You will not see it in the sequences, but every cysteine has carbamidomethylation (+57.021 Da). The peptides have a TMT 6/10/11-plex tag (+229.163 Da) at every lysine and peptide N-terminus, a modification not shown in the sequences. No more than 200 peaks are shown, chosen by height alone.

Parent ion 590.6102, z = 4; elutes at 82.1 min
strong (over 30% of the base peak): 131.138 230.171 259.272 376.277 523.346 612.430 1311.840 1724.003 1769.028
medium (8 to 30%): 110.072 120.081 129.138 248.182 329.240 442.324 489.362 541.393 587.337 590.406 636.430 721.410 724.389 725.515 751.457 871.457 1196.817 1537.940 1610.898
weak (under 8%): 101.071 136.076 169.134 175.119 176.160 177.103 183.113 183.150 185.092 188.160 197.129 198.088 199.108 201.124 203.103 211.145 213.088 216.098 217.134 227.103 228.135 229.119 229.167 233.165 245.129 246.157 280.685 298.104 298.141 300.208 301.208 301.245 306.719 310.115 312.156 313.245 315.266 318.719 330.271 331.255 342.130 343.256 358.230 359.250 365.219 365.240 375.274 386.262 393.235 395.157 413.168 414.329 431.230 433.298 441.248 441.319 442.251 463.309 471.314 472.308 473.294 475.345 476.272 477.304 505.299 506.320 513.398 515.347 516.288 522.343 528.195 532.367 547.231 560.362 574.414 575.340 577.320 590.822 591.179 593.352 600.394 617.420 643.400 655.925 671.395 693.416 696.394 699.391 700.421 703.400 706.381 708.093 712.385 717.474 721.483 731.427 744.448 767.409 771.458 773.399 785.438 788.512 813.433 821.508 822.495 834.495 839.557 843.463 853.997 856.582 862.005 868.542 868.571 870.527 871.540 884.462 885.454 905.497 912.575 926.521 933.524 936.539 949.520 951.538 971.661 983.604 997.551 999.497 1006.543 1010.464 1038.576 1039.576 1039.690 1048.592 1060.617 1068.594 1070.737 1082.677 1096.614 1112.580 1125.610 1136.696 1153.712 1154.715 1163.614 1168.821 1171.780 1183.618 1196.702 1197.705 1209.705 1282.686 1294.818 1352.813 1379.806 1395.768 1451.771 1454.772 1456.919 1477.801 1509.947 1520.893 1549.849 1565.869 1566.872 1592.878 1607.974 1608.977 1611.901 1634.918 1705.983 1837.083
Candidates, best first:
* VIVAINKDPEADIFK [firm]
Modified residues: only the fixed ones; Chemical formula: C101[13C]12H186N21[15N]3O29; Error: -0.6 ppm; Cleavages seen: 14 of 14; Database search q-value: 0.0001; Order not shown by the fragments: none
Peak identities: imm. F = 120.08, tag reporter = 129.14, tag reporter = 131.14, int DP-28 = 185.09, int PE-28 = 199.11, int DI-28 = 201.12, int DP = 213.09, int PE = 227.10, int IN = 228.14, int DI = 229.12, cleaved tag = 230.17, int PEA = 298.14, a1 = 301.25, y3^2 = 318.72, b1 = 329.24, int DPE = 342.13, y1-17 = 359.25, y1 = 376.28, int DPEA = 413.17, a2 = 414.33, b2 = 442.32, int NK = 472.31, int KD = 473.29, y6^2 = 476.27, y2-17 = 506.32, a3 = 513.40, y7-17^2 = 516.29, y2 = 523.35, b3 = 541.39, int NKD = 587.34, b4 = 612.43, y3 = 636.43, int KDPE = 699.39, int INKD = 700.42, b5 = 725.52, y4 = 751.46, y5 = 822.50, b6 = 839.56, b12-17^2 = 854.00, y6-18 = 933.52, y6 = 951.54, y7 = 1048.59, y8 = 1163.61, a7 = 1168.82, b7 = 1196.82, b8-17 = 1294.82, b8 = 1311.84, a10 = 1509.95, b10 = 1537.94, b11 = 1608.98, y10 = 1634.92, b12-18 = 1705.98, b12 = 1724.00, b13 = 1837.08
Probably mixed in: YLSQIDGFQLK [z=3] - y2 = 489.36, b3 = 593.35, y3 = 617.42, b4 = 721.41, y5 = 821.51, b5 = 834.50, y6 = 936.54, b6 = 949.52, b7 = 1006.54

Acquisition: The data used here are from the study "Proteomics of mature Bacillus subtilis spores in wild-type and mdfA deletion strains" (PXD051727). In terms of species, the sample is from Bacillus subtilis PY79. Sample details: strain: PY79; material: mature spores; extract: high pH reversed-phase peptide fraction; fraction: 6. enzyme=trypsin. Instrument for these spectra: Orbitrap Fusion.